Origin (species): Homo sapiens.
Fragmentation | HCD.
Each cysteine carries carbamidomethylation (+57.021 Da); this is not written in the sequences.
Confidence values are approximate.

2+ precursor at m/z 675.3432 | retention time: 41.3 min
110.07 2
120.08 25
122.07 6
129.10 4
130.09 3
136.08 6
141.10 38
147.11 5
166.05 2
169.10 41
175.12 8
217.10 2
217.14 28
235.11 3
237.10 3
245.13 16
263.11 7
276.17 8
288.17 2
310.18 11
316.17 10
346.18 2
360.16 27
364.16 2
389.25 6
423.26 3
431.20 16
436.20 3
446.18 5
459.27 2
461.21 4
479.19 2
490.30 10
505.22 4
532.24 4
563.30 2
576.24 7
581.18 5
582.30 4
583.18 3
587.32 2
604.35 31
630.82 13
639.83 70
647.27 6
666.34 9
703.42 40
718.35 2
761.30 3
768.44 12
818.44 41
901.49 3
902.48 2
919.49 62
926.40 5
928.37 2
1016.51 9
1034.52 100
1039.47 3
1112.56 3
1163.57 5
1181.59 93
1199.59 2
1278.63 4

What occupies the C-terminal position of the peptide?
Arginine, symbol R.

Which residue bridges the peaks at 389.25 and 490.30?
gap=101.05; residue=threonine (T); residue mass=101.05

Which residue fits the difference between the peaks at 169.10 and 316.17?
The match is phenylalanine (F): gap 147.07, residue mass 147.07.

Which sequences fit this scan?
1. APFDTDVNTLTR, 99%

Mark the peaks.
1034.52 [y_9], 1181.59 [y_10], 639.83 [y_11^2], 919.49 [y_8], 818.44 [y_7], 169.10 [b_2], 703.42 [y_6], 141.10 [a_2], 604.35 [y_5], 217.14 [PF-CO internal], 360.16 [PFD internal], 120.08 [immonium F], 431.20 [b_4], 245.13 [PF internal], 630.82 [y_11-H2O^2], 316.17 [b_3], 490.30 [y_4], 666.34 [prec-H2O^2], 1016.51 [y_9-H2O], 175.12 [y_1], 276.17 [y_2], 263.11 [FD internal], 576.24 [PFDTD internal], 389.25 [y_3], 647.27 [b_6], 1163.57 [y_10-H2O], 1278.63 [y_11], 532.24 [b_5], 582.30 [y_10-H2O^2], 235.11 [FD-CO internal], 901.49 [y_8-H2O], 479.19 [FDTD internal], 587.32 [y_5-NH3], 902.48 [y_8-NH3], 364.16 [FDT internal], 288.17 [a_3]

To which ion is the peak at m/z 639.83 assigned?
It is y_11^2 at m/z 639.83: the last 11 residues (PFDTDVNTLTR), charge 2+.

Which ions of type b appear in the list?
b2, b3, b4, b5 and b6.